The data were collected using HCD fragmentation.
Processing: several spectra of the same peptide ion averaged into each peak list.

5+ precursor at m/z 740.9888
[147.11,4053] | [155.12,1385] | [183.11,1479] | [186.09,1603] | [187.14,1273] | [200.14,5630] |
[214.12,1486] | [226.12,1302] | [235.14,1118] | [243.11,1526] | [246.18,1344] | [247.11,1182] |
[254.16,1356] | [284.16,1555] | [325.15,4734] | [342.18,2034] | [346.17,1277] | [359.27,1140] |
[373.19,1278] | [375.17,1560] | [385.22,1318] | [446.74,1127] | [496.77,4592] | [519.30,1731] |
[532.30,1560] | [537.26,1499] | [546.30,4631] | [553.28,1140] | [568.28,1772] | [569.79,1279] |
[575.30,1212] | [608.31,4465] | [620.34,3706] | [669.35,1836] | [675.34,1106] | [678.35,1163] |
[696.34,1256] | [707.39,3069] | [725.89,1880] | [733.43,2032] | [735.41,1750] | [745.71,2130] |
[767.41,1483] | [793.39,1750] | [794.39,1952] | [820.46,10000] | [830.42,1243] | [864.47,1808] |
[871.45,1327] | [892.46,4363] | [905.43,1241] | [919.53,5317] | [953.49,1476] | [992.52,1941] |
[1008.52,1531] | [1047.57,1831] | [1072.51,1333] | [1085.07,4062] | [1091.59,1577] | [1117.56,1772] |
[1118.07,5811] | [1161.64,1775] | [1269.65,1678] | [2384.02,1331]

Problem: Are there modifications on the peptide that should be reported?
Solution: Yes, it has oxidation on M20 and carbamidomethylation on C29.

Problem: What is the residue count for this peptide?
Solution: Residue count: 32.

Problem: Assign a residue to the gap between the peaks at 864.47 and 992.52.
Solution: They sit 128.05 apart, and that matches glutamine (Q) (residue mass 128.06).

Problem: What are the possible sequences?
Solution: {"AKGQPREPQVYTLPPSREEM[+15.9949]TKNQVSLTC[+57.0215]LVK": "85%", "AKGQPREPQVYTLP[+15.9949]PSREEMTKNQVSLTC[+57.0215]LVK": "5%", "AKGQPREPQVYTLPP[+15.9949]SREEMTKNQVSLTC[+57.0215]LVK": "5%"}

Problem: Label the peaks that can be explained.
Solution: 147.11 [y1], 183.11 [b2-NH3], 186.09 [internal-GQ], 200.14 [b2], 226.12 [internal-QP], 243.11 [internal-NQ], 246.18 [y2], 254.16 [internal-PR], 342.18 [internal-NQV], 359.27 [y3], 373.19 [internal-C[+57.0215]LV], 375.17 [internal-LTC[+57.0215]], 385.22 [b4], 496.77 [b9^2], 519.30 [y4], 546.30 [b10^2], 608.31 [internal-PREPQ], 620.34 [y5], 669.35 [b12-H2O^2], 678.35 [b12^2], 707.39 [internal-PREPQV], 725.89 [b13-H2O^2], 733.43 [y6], 767.41 [b7], 820.46 [y7], 864.47 [b8], 919.53 [y8], 992.52 [b9], 1047.57 [y9], 1091.59 [b10], 1161.64 [y10]

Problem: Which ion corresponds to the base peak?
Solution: The identity of the m/z 820.46 peak is y7: the last 7 residues (SLTCLVK), charge 1+.

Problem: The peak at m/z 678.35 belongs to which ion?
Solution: The peak at m/z 678.35 comes from b12^2, that is, the first 12 residues (AKGQPREPQVYT), charge 2+.